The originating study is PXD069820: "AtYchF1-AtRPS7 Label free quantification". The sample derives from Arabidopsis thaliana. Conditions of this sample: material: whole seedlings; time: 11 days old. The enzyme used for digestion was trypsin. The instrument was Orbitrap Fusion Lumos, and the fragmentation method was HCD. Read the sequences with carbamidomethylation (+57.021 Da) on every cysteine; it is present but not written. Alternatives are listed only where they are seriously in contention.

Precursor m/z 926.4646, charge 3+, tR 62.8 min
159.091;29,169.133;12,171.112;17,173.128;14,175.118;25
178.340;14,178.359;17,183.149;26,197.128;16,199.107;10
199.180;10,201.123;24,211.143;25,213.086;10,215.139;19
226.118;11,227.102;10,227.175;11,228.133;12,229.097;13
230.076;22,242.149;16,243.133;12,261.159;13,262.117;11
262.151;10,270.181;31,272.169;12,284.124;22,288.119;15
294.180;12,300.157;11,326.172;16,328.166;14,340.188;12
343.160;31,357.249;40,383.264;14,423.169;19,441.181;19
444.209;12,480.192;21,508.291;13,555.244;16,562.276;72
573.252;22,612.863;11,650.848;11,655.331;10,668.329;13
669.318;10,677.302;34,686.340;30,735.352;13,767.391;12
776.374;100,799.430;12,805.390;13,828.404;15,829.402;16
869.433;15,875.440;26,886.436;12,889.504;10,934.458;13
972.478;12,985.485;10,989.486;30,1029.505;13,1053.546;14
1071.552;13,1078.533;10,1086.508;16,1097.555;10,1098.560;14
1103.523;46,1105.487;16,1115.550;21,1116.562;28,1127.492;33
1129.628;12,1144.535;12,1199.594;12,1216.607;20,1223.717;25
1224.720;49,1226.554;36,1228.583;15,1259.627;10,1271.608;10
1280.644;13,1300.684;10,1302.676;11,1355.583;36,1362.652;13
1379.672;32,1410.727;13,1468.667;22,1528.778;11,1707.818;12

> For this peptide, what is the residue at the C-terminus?
Arginine (R)

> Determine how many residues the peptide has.
Peptide length = 25 residues.

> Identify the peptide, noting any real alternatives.
1. NDITELIGNTPMVYLNNVVDGCVAR (high)

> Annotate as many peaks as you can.
175.118 [y1 +R]; 562.276 [y5]; 677.302 [y6 +D]; 776.374 [y7 +V]; 875.440 [y8 +V]; 989.486 [y9 +N]; 1103.523 [y10 +N]; 1216.607 [y11 +L]; 1379.672 [y12 +Y]; 805.390 [y14++ +MV]; 230.076 [b2 +ND]; 343.160 [b3 +I]; 444.209 [b4 +T]; 573.252 [b5 +E]; 686.340 [b6 +L]; 799.430 [b7 +I]; 1086.508 [y10-NH3]; 1199.594 [y11-NH3]; 1362.652 [y12-NH3]; 555.244 [b5-H2O]; 668.329 [b6-H2O]; 669.318 [b6-NH3]; 328.166 [int PMV]

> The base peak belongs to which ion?
Peak at m/z 776.374, assigned y7: the last 7 residues (VDGCVAR), charge 1+.

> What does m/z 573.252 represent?
Identity of m/z 573.252: b5 - the first 5 residues (NDITE), charge 1+.

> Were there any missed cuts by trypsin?
The peptide contains none.

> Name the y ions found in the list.
y1, y5, y6, y7, y8, y9, y10, y11, y12 and y14.